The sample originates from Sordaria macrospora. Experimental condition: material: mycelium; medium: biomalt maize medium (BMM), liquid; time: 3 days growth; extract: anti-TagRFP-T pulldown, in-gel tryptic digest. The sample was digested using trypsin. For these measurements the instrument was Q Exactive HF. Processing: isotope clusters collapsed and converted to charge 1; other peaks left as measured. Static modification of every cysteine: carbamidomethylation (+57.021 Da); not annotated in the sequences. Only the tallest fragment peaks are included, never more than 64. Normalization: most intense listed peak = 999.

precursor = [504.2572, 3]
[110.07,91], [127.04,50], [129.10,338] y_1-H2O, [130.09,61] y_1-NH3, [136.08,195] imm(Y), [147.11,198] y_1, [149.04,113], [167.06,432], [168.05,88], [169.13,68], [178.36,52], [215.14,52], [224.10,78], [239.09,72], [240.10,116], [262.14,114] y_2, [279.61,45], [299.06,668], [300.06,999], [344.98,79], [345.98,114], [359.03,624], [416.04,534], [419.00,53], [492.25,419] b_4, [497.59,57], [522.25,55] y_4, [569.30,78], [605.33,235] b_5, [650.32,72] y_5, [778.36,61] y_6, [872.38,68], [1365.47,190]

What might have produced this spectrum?
* KYEAIQQQM[Oxidation]LDK [99%]

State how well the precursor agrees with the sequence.
By calculation the m/z is 504.2572, which means an error of 0.0 ppm.